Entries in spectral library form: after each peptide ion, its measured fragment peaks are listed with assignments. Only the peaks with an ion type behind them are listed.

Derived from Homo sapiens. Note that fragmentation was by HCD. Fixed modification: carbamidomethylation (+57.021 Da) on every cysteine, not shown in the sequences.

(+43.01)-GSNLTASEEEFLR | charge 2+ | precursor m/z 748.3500
175.120, 17 = y1
215.140, 4 = int LT
288.203, 9 = y2
435.272, 14 = y3
541.257, 3 = y9 2+
564.313, 14 = y4
587.269, 10 = b6
588.798, 5 = y10-H2O 2+
674.302, 4 = b7
693.359, 24 = y5
739.346, 29 = precursor-H2O 2+
822.402, 27 = y6
909.432, 93 = y7
962.457, 4 = y8-H2O
980.469, 86 = y8
1063.511, 4 = y9-H2O
1081.517, 100 = y9
1194.598, 4 = y10
Estimated probability: 0.90

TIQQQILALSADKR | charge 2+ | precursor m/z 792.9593
175.120, 33 = y1
187.145, 43 = a2
197.130, 4 = b2-H2O
215.140, 15 = b2
242.151, 6 = int IQ
257.126, 22 = int QQ
286.189, 2 = y2-NH3
303.216, 100 = y2
325.189, 9 = b3-H2O
343.201, 12 = b3
370.211, 5 = int IQQ
385.186, 8 = int QQQ
418.242, 4 = y3
453.250, 8 = b4-H2O
471.259, 5 = b4
489.281, 5 = y4
498.272, 3 = int IQQQ
576.314, 28 = y5
581.310, 4 = b5-H2O
582.292, 4 = b5-NH3
599.319, 9 = b5
676.892, 15 = y12-H2O 2+
677.382, 11 = y12-NH3 2+
689.398, 28 = y6
694.393, 6 = b6-H2O
712.399, 5 = b6
760.436, 58 = y7
873.521, 76 = y8
878.513, 2 = b8-H2O
986.605, 42 = y9
1097.633, 9 = y10-NH3
1114.663, 30 = y10
1225.701, 7 = y11-NH3
1242.720, 20 = y11
1353.759, 2 = y12-NH3
1370.775, 6 = y12
Estimated probability: 0.99

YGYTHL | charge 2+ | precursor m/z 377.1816
110.072, 15 = imm H
136.076, 100 = imm Y
193.096, 6 = a2
211.119, 3 = int TH-CO
221.089, 4 = b2
239.114, 14 = int TH
251.150, 8 = y2-H2O
269.161, 31 = y2
352.198, 3 = y3-H2O
370.208, 12 = y3
384.167, 2 = int YTH-H2O
402.177, 3 = int YTH
459.199, 7 = int GYTH
533.272, 4 = y4
572.283, 5 = y5-H2O
590.293, 18 = y5
Estimated probability: 0.95

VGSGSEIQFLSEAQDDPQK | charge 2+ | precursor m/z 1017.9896
129.102, 2 = a2
213.087, 4 = int DP
217.083, 3 = int SE
226.119, 16 = b3-H2O
244.129, 3 = b3
258.145, 2 = y2-NH3
275.171, 4 = y2
315.129, 2 = int AQD
354.214, 5 = y3-H2O
355.199, 2 = y3-NH3
370.173, 4 = b5-H2O
372.225, 100 = y3
430.156, 3 = int AQDD
469.242, 2 = y4-H2O
487.253, 18 = y4
499.218, 10 = b6-H2O
517.229, 5 = b6
602.279, 11 = y5
612.299, 7 = b7-H2O
630.314, 6 = b7
713.322, 5 = y6-NH3
730.344, 8 = y6
740.353, 4 = b8-H2O
758.375, 6 = b8
801.374, 22 = y7
887.430, 2 = b9-H2O
888.412, 3 = b9-NH3
905.430, 4 = b9
912.402, 2 = y8-H2O
930.416, 8 = y8
999.431, 4 = y9-H2O
1000.434, 5 = y9-NH3
1009.465, 3 = precursor-NH3 2+
1130.536, 21 = y10
1277.601, 25 = y11
1388.648, 8 = y12-NH3
1405.662, 15 = y12
1518.748, 6 = y13
1647.795, 2 = y14
Estimated probability: 0.99

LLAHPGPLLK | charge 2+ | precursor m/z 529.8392
110.071, 34 = imm H
129.102, 19 = y1-H2O
130.086, 13 = y1-NH3
147.113, 20 = y1
181.108, 10 = int AH-CO
199.180, 27 = a2
209.103, 18 = int AH
227.175, 20 = b2
252.132, 3 = int PGP
260.197, 8 = y2
322.187, 6 = int LAH
365.218, 13 = int PGPL
381.238, 15 = y7 2+
407.276, 17 = a4
416.754, 8 = y8 2+
435.271, 18 = b4
470.333, 7 = y4
473.299, 8 = y9 2+
478.302, 18 = int PGPLL
527.356, 10 = y5
589.345, 4 = b6
624.407, 100 = y6
686.398, 5 = b7
761.466, 8 = y7
771.489, 5 = a8
799.482, 18 = b8
832.503, 20 = y8
884.571, 5 = a9
912.568, 9 = b9
Estimated probability: 0.99